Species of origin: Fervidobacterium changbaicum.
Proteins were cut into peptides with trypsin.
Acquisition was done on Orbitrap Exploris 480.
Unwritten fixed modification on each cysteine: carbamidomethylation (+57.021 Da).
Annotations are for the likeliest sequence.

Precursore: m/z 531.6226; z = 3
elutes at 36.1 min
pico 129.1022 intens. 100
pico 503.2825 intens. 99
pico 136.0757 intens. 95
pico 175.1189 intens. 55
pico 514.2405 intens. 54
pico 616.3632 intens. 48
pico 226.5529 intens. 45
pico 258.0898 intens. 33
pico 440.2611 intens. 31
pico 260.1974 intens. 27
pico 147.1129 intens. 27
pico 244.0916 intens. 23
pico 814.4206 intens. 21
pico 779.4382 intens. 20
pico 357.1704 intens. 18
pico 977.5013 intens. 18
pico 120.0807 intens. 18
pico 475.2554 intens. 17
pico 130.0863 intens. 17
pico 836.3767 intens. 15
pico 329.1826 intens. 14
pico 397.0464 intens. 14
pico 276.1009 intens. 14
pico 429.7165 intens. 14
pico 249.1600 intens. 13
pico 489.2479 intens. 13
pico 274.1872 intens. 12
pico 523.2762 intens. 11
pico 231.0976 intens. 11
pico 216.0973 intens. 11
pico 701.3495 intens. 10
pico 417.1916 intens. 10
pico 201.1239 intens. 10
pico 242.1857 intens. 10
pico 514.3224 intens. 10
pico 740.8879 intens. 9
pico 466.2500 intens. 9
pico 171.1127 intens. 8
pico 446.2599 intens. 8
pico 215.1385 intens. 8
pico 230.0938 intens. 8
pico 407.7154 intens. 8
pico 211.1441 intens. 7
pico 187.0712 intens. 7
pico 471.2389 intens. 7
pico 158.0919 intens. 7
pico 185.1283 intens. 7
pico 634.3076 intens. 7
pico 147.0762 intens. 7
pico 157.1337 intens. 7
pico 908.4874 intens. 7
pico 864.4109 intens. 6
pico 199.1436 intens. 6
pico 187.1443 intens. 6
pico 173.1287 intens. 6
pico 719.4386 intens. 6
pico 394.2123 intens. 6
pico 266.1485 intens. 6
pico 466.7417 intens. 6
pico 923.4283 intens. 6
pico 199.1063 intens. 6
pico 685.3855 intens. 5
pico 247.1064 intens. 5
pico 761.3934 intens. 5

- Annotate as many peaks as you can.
  129.1022 = y1-H2O; 130.0863 = y1-NH3; 136.0757 = imm Y; 147.1129 = y1; 242.1857 = b2; 244.0916 = int(GGE); 260.1974 = y2; 407.7154 = b7²⁺; 446.2599 = y4; 489.2479 = b8²⁺; 503.2825 = y5; 616.3632 = y6; 685.3855 = b6; 779.4382 = y7; 814.4206 = b7; 908.4874 = y8; 977.5013 = b8

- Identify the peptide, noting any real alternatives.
  LKKDAEEYLGGEIK (prob. 99%)